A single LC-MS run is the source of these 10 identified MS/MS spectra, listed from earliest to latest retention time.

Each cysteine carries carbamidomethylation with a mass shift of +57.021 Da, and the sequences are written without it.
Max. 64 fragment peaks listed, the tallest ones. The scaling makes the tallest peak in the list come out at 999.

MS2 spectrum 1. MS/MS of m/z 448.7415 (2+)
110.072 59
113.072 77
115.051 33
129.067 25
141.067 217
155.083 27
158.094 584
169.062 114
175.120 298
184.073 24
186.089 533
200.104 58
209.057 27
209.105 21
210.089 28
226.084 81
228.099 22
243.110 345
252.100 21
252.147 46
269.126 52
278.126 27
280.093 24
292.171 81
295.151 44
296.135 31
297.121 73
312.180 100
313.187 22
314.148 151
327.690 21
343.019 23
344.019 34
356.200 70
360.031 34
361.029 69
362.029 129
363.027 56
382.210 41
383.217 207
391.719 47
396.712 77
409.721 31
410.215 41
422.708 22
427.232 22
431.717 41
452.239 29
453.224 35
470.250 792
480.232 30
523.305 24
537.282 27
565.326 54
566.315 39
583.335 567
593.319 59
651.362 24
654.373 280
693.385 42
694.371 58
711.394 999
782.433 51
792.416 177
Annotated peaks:
711.394	y7
470.250	y4
158.094	a2
583.335	y5
186.089	b2
243.110	b3
175.120	y1
654.373	y6
383.217	y3
314.148	b4
169.062	b2-NH3
312.180	y2
292.171	y5++
226.084	b3-NH3
297.121	b4-NH3
356.200	y7++
110.072	immonium H
200.104	internal AGA
694.371	y7-NH3
565.326	y5-H2O
782.433	y8
391.719	y8++
295.151	y2-NH3
693.385	y7-H2O
453.224	y4-NH3
296.135	b4-H2O
452.239	y4-H2O
129.067	internal AG
427.232	b5
313.187	internal AGAL
327.690	y6++
209.105	internal AH
Top hit: NAGALSAHR 0.99
PTMs: none | Backbone bonds with an ion: 8 of 8 | Source protein: Actin-related protein 6 (ACTR6, Q9GZN1)

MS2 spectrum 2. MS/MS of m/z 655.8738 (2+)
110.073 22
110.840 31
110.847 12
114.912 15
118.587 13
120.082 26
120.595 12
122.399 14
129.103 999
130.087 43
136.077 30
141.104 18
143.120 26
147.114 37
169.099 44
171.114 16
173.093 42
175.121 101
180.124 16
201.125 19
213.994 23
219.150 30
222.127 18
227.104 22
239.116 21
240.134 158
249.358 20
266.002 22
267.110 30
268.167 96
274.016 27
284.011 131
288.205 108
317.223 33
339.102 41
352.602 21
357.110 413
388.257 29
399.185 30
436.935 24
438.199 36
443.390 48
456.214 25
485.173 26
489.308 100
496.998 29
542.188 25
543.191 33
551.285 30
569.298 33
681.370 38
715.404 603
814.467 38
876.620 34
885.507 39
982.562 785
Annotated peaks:
129.103	y1-H2O
982.562	y10
715.404	y7
489.308	y5
268.167	internal PAV
130.087	y1-NH3
173.093	a2
885.507	y9
814.467	y8
147.114	y1
317.223	y3
569.298	internal PETAGI
388.257	y4
456.214	internal PETAG
Top hit: AEKPAVPETAGIK 0.99
PTMs: none | Backbone bonds with an ion: 8 of 12 | Source protein: DNA methyltransferase 1-associated protein 1 (DMAP1, Q9NPF5)

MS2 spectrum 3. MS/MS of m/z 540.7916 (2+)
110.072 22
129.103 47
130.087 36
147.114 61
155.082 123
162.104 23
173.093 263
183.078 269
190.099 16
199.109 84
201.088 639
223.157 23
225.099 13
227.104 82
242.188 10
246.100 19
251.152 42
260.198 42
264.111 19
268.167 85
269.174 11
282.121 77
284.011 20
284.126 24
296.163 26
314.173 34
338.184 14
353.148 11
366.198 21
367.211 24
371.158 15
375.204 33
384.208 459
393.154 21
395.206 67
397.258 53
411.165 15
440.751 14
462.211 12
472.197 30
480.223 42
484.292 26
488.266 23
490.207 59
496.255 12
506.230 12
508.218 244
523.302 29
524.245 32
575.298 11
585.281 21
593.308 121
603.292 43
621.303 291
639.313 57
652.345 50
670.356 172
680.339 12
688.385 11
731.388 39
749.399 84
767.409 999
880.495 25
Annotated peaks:
767.409	y7
201.088	b2
384.208	y7++
621.303	internal PEGSHI
183.078	b2-H2O
173.093	a2
508.218	internal PEGSH
670.356	y6
749.399	y7-H2O
199.109	internal PE-CO
227.104	internal PE
282.121	internal GSH
395.206	internal GSHI
147.114	y1
397.258	y3
652.345	y6-H2O
129.103	y1-H2O
260.198	y2
251.152	internal HI
130.087	y1-NH3
314.173	b3
375.204	y7-H2O++
523.302	y5-H2O
296.163	b3-H2O
484.292	y4
880.495	y8
284.126	internal PEG
223.157	internal HI-CO
110.072	immonium H
264.111	internal GSH-H2O
411.165	internal EGSH
371.158	internal PEGS
440.751	y8++
338.184	internal SHI
225.099	internal SH
242.188	y2-H2O
Top hit: EAIPEGSHIK 0.99
PTMs: none | Backbone bonds with an ion: 7 of 9 | Source protein: Mesoderm induction early response protein 1 (MIER1, Q8N108)

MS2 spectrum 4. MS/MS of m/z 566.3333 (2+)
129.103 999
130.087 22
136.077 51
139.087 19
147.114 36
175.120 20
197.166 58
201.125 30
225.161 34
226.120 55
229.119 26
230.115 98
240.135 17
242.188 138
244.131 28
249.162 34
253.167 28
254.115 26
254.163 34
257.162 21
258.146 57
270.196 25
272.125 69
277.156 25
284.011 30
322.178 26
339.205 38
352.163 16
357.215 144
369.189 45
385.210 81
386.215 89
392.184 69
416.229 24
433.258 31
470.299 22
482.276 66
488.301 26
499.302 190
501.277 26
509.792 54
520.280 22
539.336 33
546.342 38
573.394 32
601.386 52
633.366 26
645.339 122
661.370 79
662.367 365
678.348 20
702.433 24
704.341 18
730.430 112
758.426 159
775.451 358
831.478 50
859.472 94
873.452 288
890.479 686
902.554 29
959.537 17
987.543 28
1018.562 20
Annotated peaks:
890.479	y7
662.367	y5
775.451	y6
873.452	y7-NH3
499.302	y4
758.426	y6-NH3
357.215	b3
242.188	b2
645.339	y5-NH3
230.115	y2
386.215	y3
392.184	internal DLY
482.276	y4-NH3
509.792	y8++
136.077	immonium Y
369.189	y3-NH3
339.205	b3-H2O
546.342	internal LYIR
225.161	b2-NH3
254.163	internal RP
249.162	internal LY-CO
433.258	internal YIR
201.125	internal DL-CO
902.554	b7
244.131	internal KD
229.119	internal DL
633.366	b5
501.277	y8-NH3++
270.196	internal IR
277.156	internal LY
520.280	internal KDLY
470.299	b4
Top hit: LKDLYIRPN 0.99
PTMs: none | Backbone bonds with an ion: 7 of 8 | Source protein: FACT complex subunit SPT16 (SUPT16H, Q9Y5B9)

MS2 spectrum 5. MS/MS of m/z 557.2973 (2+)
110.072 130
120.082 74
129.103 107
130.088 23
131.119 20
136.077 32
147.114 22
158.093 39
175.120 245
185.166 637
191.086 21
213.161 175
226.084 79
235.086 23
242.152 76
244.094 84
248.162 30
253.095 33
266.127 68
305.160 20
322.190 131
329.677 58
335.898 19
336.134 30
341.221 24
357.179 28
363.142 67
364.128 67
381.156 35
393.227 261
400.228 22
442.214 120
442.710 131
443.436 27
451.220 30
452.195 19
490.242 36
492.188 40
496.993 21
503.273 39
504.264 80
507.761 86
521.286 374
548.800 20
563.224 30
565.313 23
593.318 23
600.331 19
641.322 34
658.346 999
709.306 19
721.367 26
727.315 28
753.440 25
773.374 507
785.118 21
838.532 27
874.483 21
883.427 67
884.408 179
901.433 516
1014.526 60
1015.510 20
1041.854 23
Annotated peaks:
658.346	y5
185.166	a2
901.433	y7
773.374	y6
521.286	y4
393.227	y3
175.120	y1
884.408	y7-NH3
213.161	b2
322.190	y2
442.710	y7-NH3++
110.072	immonium H
442.214	y7-H2O++
507.761	y8++
244.094	internal QD
504.264	y4-NH3
242.152	internal LQ
120.082	immonium F
266.127	internal HQ
883.427	y7-H2O
1014.526	y8
329.677	y5++
158.093	y1-NH3
503.273	y4-H2O
381.156	internal QDH
641.322	y5-NH3
253.095	internal DH
451.220	y7++
357.179	internal LQD
721.367	b6
341.221	b3
305.160	y2-NH3
Top hit: VLQDHQAFR 0.99
PTMs: none | Backbone bonds with an ion: 8 of 8 | Source protein: Helicase SRCAP (SRCAP, Q6ZRS2)

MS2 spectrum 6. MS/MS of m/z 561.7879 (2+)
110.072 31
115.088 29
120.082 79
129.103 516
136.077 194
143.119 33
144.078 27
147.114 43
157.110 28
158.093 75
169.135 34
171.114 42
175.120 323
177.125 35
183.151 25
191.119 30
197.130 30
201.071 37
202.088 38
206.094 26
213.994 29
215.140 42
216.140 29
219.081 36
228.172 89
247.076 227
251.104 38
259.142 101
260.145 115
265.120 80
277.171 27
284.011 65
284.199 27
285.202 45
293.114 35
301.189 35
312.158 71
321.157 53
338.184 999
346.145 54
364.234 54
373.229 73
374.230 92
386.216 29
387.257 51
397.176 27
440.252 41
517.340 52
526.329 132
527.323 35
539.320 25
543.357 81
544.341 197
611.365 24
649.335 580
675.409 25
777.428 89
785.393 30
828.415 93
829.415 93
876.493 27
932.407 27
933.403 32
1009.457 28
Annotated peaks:
338.184	y2
649.335	y5
175.120	y1
247.076	b2
136.077	immonium Y
228.172	internal VK
777.428	y6
158.093	y1-NH3
312.158	internal PVD
346.145	b3
321.157	y2-NH3
440.252	internal DVKP
219.081	a2
169.135	internal PV-CO
197.130	internal PV
785.393	b7
157.110	y1-H2O
876.493	y7
Top hit: MDVKPVDYR 0.98
PTMs: none | Backbone bonds with an ion: 5 of 8 | Source protein: Replication protein A 70 kDa DNA-binding subunit (RPA1, P27694)

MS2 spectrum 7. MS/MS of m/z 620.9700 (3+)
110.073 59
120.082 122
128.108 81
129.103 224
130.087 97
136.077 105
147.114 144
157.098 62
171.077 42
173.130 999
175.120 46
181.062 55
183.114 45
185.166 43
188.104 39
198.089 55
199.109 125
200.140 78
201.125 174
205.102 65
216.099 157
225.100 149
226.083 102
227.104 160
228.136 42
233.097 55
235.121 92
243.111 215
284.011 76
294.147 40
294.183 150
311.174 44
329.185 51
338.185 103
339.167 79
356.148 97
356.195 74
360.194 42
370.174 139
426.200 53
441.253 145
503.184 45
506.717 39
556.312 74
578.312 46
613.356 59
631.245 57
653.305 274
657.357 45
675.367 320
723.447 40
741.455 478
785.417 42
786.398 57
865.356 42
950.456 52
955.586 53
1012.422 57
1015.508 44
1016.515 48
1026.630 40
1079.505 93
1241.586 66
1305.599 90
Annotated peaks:
173.130	a2
675.367	y5
653.305	y10++
129.103	y1-H2O
243.111	internal QN
201.125	b2
227.104	internal PE
294.183	y2
441.253	y3
147.114	y1
199.109	internal PE-CO
120.082	immonium F
338.185	y5++
130.087	y1-NH3
356.148	internal PEE
1079.505	y8
235.121	internal PH
1305.599	y10
200.140	internal NL-CO
556.312	b5
356.195	internal IQN
110.073	immonium H
786.398	y6-NH3
631.245	internal PEEM[+15.9949]Q
426.200	b4-NH3
950.456	y7
329.185	b3
1016.515	y8-CH4SO isotope
578.312	y4
183.114	b2-H2O
503.184	internal PEEM[+15.9949]
1015.508	y8-CH4SO
311.174	b3-H2O
228.136	internal NL
Top hit: SIQNLPEEM[+15.9949]QPHFFK 0.90
PTMs: oxidation on M9 | Backbone bonds with an ion: 10 of 14 | Source protein: Actin-related protein 6 (ACTR6, Q9GZN1)

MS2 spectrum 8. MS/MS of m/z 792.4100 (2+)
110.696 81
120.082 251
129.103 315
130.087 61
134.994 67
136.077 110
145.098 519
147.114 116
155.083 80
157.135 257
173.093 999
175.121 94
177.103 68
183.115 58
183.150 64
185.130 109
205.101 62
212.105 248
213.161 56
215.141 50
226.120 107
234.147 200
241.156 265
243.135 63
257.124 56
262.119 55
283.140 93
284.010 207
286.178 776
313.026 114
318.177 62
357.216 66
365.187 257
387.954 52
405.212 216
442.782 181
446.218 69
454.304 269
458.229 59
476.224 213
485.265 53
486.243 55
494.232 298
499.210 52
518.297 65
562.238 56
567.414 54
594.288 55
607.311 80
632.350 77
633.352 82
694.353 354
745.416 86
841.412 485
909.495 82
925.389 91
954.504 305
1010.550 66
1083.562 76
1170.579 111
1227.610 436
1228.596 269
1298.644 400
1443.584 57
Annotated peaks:
173.093	b2
286.178	b3
145.098	a2
841.412	y7
1227.610	y11
1298.644	y12
694.353	y6
129.103	y1-H2O
954.504	y8
494.232	y4
365.187	y3
157.135	internal AI-CO
120.082	immonium F
476.224	y4-H2O
234.147	y2
147.114	y1
1170.579	y10
185.130	internal AI
155.083	b2-H2O
607.311	y5
357.216	b4
243.135	internal EI
130.087	y1-NH3
215.141	internal EI-CO
Top hit: TAIAGSEIFSLEMSK 0.99
PTMs: none | Backbone bonds with an ion: 12 of 14 | Source protein: RuvB-like 2 (RUVBL2, Q9Y230)

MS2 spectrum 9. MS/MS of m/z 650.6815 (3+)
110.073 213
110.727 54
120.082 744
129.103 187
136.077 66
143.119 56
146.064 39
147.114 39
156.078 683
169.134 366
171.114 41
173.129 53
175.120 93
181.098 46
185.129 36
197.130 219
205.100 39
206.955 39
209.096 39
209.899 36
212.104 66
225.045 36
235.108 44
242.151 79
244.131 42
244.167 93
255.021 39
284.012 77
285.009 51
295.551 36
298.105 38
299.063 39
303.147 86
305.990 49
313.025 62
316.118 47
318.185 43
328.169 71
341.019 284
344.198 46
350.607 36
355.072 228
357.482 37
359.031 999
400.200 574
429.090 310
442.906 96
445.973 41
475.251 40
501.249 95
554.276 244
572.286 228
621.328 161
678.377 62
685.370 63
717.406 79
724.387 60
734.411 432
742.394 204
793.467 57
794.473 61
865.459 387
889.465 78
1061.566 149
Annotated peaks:
120.082	immonium F
156.078	y1
400.200	y3
734.411	b6
865.459	b7
169.134	internal PV-CO
554.276	y5-H2O
572.286	y5
197.130	internal PV
110.073	immonium H
742.394	y7
621.328	b5
501.249	y4
303.147	y2
242.151	internal GIA
889.465	y8
328.169	internal MPV
136.077	immonium Y
685.370	y6
724.387	y7-H2O
143.119	internal GI-CO
344.198	internal PVF
318.185	internal FGI
171.114	internal GI
205.100	internal FG
185.129	internal IA
Top hit: KYETVIMPVFGIATPFH 0.99
PTMs: none | Backbone bonds with an ion: 11 of 16 | Source protein: FACT complex subunit SPT16 (SUPT16H, Q9Y5B9)

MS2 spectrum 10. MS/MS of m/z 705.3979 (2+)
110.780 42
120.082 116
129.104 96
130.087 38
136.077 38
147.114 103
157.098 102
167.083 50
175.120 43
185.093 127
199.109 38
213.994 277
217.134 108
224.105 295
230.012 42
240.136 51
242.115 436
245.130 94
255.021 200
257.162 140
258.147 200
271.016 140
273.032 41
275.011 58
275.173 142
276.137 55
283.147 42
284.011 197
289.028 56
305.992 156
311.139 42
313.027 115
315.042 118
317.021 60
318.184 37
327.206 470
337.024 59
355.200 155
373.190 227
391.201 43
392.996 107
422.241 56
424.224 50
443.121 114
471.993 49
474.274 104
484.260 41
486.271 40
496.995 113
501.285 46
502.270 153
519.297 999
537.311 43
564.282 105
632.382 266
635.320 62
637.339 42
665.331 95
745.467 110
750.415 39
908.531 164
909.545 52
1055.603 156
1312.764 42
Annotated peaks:
519.297	y4
327.206	a4
242.115	b3
224.105	b3-H2O
632.382	y5
373.190	internal PFQ
258.147	y2-NH3
908.531	y7
1055.603	y8
355.200	b4
502.270	b5
275.173	y2
257.162	y2-H2O
185.093	b2
120.082	immonium F
745.467	y6
217.134	internal PF-CO
474.274	a5
147.114	y1
157.098	a2
129.104	y1-H2O
665.331	b6
245.130	internal PF
422.241	y3
276.137	internal FQ
424.224	internal LFY
167.083	b2-H2O
501.285	y4-H2O
537.311	internal LFYI
283.147	internal FY-CO
311.139	internal FY
637.339	a6
484.260	b5-H2O
136.077	immonium Y
130.087	y1-NH3
318.184	internal GLF
Top hit: PSGLFYILPFQK 0.99
PTMs: none | Backbone bonds with an ion: 10 of 11 | Source protein: Actin-related protein 6 (ACTR6, Q9GZN1)

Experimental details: The origin of the sample is Homo sapiens. Fragmentation | HCD.